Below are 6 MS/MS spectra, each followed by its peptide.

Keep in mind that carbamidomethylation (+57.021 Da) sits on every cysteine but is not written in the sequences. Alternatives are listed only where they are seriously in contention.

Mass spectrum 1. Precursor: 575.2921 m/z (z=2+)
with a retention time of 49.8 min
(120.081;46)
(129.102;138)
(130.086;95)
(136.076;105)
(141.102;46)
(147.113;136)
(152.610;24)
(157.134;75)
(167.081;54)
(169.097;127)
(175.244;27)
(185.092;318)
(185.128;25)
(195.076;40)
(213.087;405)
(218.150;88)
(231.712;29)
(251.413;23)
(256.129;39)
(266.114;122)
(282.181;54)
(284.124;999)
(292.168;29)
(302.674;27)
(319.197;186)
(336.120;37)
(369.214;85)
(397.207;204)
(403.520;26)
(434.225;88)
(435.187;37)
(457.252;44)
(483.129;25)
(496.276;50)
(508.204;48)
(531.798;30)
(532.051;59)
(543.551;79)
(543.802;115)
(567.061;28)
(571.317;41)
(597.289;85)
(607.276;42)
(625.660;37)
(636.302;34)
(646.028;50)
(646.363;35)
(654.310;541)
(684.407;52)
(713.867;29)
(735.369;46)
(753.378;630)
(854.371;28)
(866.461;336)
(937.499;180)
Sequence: DPALVGYDTAK
Confidence: almost certain
Calculated mass: 1148.5714 Da
Taxon: Trichoplusia ni
Fragment assignments:
- 129.10: y1-18
- 130.09: y1-17
- 136.08: immonium Y
- 141.10: int(PA-28)
- 147.11: y1
- 157.13: int(AL-28)
- 169.10: int(PA)
- 185.09: a2
- 185.13: int(AL)
- 195.08: b2-18
- 213.09: b2
- 218.15: y2
- 256.13: a3
- 266.11: b3-18
- 282.18: int(PAL)
- 284.12: b3
- 319.20: y3
- 336.12: int(GYD)
- 369.21: a4
- 397.21: b4
- 434.23: y4
- 435.19: int(VGYD)
- 496.28: b5
- 597.29: y5
- 636.30: y6-18
- 654.31: y6
- 735.37: y7-18
- 753.38: y7
- 866.46: y8
- 937.50: y9

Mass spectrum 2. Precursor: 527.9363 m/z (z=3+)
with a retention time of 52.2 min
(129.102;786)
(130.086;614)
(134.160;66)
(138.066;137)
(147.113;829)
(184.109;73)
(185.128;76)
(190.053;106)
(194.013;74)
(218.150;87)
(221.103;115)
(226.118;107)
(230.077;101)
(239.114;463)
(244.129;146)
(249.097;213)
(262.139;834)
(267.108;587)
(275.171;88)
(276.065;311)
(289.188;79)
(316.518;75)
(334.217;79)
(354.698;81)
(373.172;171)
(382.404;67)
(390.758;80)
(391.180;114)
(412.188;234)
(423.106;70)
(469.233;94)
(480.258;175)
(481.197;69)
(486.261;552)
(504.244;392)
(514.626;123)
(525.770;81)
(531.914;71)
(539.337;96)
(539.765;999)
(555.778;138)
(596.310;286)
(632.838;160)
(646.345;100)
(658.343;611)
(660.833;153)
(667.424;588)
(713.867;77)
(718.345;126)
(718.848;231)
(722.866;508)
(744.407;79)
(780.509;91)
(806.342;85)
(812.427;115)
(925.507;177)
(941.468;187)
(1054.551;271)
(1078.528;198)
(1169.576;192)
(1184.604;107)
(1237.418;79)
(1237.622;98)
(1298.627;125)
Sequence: HEGVERDLAALEDK
Confidence: almost certain
Calculated mass: 1580.7794 Da
Taxon: Trichoplusia ni
Fragment assignments:
- 129.10: y1-18
- 130.09: y1-17
- 147.11: y1
- 185.13: int(LA)
- 239.11: a2
- 244.13: y2-18
- 249.10: b2-18
- 262.14: y2
- 267.11: b2
- 373.17: y3-18
- 391.18: y3
- 412.19: b7^2
- 486.26: y4-18
- 504.24: b9^2
- 539.77: b10^2
- 596.31: b11^2
- 646.35: y6
- 658.34: y12^2
- 660.83: b12^2
- 713.87: y13-18^2
- 718.35: b13^2
- 722.87: y13^2
- 806.34: b7-17
- 1078.53: b10

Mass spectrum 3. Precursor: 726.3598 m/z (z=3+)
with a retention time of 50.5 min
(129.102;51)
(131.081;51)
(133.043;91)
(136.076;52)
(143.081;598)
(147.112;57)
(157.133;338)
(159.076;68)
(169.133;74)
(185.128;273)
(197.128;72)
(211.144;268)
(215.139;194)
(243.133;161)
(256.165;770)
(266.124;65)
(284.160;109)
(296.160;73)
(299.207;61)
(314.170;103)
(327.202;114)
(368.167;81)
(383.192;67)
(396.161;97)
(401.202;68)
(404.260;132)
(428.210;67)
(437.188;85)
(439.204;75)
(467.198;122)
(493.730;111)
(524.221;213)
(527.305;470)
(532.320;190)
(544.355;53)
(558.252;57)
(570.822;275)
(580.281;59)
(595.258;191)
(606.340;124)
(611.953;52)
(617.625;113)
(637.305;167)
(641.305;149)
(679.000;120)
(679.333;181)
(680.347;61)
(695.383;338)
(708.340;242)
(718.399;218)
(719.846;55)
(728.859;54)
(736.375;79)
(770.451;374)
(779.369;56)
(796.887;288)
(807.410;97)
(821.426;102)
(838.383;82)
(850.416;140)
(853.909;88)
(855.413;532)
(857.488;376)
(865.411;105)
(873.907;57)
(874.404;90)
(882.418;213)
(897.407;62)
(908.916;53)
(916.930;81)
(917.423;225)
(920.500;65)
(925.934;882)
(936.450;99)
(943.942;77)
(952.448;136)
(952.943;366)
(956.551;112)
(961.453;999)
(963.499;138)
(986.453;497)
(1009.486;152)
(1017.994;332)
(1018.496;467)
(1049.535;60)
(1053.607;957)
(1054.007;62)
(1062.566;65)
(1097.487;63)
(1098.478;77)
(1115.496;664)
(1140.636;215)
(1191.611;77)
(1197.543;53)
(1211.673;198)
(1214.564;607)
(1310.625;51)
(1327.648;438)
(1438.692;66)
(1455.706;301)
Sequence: AALASGNHQIVEMCYQRTK
Confidence: almost certain
Calculated mass: 2176.0517 Da
Taxon: Trichoplusia ni
Fragment assignments:
- 129.10: y1-18
- 131.08: int(AS-28)
- 133.04: immonium C(cam)
- 136.08: immonium Y
- 143.08: b2
- 147.11: y1
- 157.13: int(AL-28)
- 159.08: int(AS)
- 185.13: int(AL)
- 256.17: b3
- 266.12: int(HQ)
- 299.21: a4
- 327.20: b4
- 396.16: int(SGNH)
- 404.26: y3
- 428.21: y6^2
- 437.19: int(GNHQ)
- 493.73: y7^2
- 532.32: y4
- 558.25: y8^2
- 641.31: y16^3
- 679.00: y17^3
- 679.33: y17^3+i
- 695.38: y5
- 719.85: y11-17^2
- 796.89: y12^2
- 838.38: y6-17
- 850.42: b9
- 853.91: y13^2
- 855.41: y6
- 873.91: y14-17^2
- 874.40: y14-17^2+i
- 882.42: y14^2
- 916.93: y15-18^2
- 917.42: y15-17^2
- 925.93: y15^2
- 952.45: y16-18^2
- 952.94: y16-17^2
- 961.45: y16^2
- 963.50: b10
- 986.45: y7
- 1009.49: y17-17^2
- 1017.99: y17^2
- 1018.50: y17^2+i
- 1062.57: b11
- 1097.49: y8-18
- 1098.48: y8-17
- 1115.50: y8
- 1191.61: b12
- 1197.54: y9-17
- 1214.56: y9
- 1310.63: y10-17
- 1327.65: y10
- 1438.69: y11-17
- 1455.71: y11

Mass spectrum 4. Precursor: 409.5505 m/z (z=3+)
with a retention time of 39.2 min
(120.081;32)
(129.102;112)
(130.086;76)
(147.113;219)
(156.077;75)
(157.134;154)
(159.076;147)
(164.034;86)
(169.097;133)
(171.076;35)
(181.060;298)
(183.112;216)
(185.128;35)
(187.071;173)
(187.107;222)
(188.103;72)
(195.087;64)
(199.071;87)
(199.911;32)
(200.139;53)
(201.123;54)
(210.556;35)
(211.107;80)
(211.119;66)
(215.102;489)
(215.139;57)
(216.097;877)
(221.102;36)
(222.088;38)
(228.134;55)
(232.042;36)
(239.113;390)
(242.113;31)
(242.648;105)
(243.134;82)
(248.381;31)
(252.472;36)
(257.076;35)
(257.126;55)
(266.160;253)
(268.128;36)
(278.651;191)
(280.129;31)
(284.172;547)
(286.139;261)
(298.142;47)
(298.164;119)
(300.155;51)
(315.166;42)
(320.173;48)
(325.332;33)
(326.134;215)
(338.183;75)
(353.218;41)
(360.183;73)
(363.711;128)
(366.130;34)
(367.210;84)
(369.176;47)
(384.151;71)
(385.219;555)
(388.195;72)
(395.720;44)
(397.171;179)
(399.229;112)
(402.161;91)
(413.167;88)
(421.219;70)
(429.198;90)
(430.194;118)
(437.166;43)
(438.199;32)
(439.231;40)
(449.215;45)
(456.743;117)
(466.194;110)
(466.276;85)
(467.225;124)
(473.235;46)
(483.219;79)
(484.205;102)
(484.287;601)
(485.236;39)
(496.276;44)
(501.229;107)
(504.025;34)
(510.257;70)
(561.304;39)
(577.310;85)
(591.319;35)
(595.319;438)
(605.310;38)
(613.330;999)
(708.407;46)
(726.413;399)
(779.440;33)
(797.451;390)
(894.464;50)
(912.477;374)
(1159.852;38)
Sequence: SQVDALEVTHK
Confidence: almost certain
Calculated mass: 1225.6303 Da
Taxon: Trichoplusia ni
Fragment assignments:
- 129.10: y1-18
- 130.09: y1-17
- 147.11: y1
- 157.13: int(AL-28)
- 159.08: int(DA-28)
- 183.11: int(VT-18)
- 185.13: int(AL)
- 187.07: int(DA)
- 187.11: int(VD-28)
- 188.10: a2
- 199.07: b2-17
- 200.14: int(QV-28)
- 201.12: int(VT)
- 211.12: int(TH-28)
- 215.10: int(VD)
- 215.14: int(LE-28)
- 216.10: b2
- 221.10: int(TH-18)
- 228.13: int(QV)
- 239.11: int(TH)
- 242.65: y4^2
- 243.13: int(LE)
- 266.16: y2-18
- 284.17: y2
- 286.14: int(VDA)
- 298.14: b3-17
- 298.16: y5-18^2
- 300.16: int(DAL)
- 315.17: b3
- 320.17: int(VTH-18)
- 338.18: int(VTH)
- 363.71: y6^2
- 367.21: y3-18
- 385.22: y3
- 399.23: y7^2
- 413.17: b4-17
- 429.20: int(DALE)
- 430.19: b4
- 456.74: y8^2
- 466.28: y4-18
- 467.23: int(EVTH)
- 473.24: a5
- 483.22: b5-18
- 484.21: b5-17
- 484.29: y4
- 501.23: b5
- 561.30: y10-18^2
- 595.32: y5-18
- 613.33: y5
- 708.41: y6-18
- 726.41: y6
- 779.44: y7-18
- 797.45: y7
- 894.46: y8-18
- 912.48: y8

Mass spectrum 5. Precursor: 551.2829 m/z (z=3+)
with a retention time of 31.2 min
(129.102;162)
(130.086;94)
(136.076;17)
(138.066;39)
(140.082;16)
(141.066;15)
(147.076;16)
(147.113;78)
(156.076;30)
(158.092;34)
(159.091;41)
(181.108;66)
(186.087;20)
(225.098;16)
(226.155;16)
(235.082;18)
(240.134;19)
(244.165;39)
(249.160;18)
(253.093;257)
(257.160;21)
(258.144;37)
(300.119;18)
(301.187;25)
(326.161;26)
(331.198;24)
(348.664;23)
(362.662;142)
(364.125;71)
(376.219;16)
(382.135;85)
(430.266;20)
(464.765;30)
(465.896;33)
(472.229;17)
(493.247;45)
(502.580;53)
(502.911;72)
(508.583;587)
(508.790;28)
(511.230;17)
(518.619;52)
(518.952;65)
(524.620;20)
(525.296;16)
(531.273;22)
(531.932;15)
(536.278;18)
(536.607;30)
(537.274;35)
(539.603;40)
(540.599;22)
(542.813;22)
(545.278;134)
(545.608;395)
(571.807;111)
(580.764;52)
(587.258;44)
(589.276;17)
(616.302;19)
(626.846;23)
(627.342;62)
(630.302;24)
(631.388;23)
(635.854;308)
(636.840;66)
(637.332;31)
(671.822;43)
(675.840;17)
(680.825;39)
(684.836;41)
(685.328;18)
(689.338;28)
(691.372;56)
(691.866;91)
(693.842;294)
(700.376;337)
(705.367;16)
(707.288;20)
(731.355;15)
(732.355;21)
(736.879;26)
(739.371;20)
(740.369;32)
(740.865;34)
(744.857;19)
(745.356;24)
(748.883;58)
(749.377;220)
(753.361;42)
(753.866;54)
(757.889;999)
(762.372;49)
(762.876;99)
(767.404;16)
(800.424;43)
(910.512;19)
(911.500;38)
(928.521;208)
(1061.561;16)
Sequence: HDEWRPAERVTQK
Confidence: almost certain
Calculated mass: 1650.8227 Da
Taxon: Trichoplusia ni
Fragment assignments:
- 129.10: y1-18
- 130.09: y1-17
- 147.11: y1
- 159.09: immonium W
- 225.10: a2
- 235.08: b2-18
- 253.09: b2
- 257.16: y2-18
- 258.14: y2-17
- 362.66: b5^2
- 364.13: b3-18
- 376.22: y3
- 382.14: b3
- 464.77: y8^2
- 472.23: int(EWR)
- 511.23: b8^2
- 542.81: y9^2
- 545.28: prec-18^3
- 545.61: prec-17^3
- 580.76: b9-17^2
- 587.26: int(DEWR)
- 589.28: b9^2
- 626.85: y10-18^2
- 627.34: y10-17^2
- 630.30: b10-17^2
- 631.39: y5
- 635.85: y10^2
- 680.83: b11-17^2
- 689.34: b11^2
- 691.37: y11-18^2
- 691.87: y11-17^2
- 700.38: y11^2
- 707.29: b5-17
- 744.86: b12-17^2
- 745.36: b12-17^2+i
- 748.88: y12-18^2
- 749.38: y12-17^2
- 753.36: b12^2
- 753.87: b12^2+i
- 757.89: y12^2
- 910.51: y8-18
- 911.50: y8-17
- 928.52: y8

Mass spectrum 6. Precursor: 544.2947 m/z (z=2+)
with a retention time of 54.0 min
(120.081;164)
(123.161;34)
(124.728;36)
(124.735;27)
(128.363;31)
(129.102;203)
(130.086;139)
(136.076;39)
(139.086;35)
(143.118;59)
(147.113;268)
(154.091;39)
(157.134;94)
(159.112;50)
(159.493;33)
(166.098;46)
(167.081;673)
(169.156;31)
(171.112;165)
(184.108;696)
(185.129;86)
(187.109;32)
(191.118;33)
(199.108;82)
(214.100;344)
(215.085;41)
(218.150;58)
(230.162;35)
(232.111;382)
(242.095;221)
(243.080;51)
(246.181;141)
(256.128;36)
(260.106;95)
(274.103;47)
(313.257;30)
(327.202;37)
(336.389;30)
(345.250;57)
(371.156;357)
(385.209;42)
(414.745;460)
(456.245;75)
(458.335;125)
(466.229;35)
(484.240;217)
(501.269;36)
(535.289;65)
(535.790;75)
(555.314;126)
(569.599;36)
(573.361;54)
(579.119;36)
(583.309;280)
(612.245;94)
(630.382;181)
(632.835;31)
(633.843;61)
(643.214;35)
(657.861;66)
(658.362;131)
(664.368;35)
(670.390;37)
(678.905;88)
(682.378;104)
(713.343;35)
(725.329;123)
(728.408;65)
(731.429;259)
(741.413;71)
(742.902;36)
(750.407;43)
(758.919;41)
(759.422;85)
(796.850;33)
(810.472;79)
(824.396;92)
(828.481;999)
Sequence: QMPTGDIVVK
Confidence: almost certain
Calculated mass: 1086.5743 Da
Taxon: Trichoplusia ni
Fragment assignments:
- 129.10: y1-18
- 130.09: y1-17
- 147.11: y1
- 171.11: int(PT-28)
- 199.11: int(PT)
- 232.11: a2
- 242.10: b2-18
- 243.08: b2-17
- 246.18: y2
- 256.13: int(PTG)
- 260.11: b2
- 274.10: int(TGD)
- 345.25: y3
- 371.16: int(PTGD)
- 385.21: int(GDIV)
- 414.75: y8^2
- 458.34: y4
- 484.24: int(PTGDI)
- 535.29: prec-18^2
- 535.79: prec-18^2+i
- 573.36: y5
- 583.31: int(PTGDIV)
- 612.25: b6-18
- 630.38: y6
- 725.33: b7-18
- 731.43: y7
- 810.47: y8-18
- 824.40: b8-18
- 828.48: y8

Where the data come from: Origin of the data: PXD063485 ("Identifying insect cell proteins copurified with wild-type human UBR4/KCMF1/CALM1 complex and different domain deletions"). Origin (species): Trichoplusia ni. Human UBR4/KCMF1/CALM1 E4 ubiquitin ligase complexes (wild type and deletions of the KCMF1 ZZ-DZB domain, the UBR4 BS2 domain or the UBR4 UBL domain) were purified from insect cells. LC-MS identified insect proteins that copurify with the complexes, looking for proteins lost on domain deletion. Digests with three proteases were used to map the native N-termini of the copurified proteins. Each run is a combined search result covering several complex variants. Recorded for this sample: strain: High Five cells; material: purified recombinant human UBR4/KCMF1/CALM1 complex with copurified insect proteins; extract: HisTrap affinity and size-exclusion purification. Protease for the digest: trypsin. The spectra come from Orbitrap Exploris 480, and fragmentation was by HCD.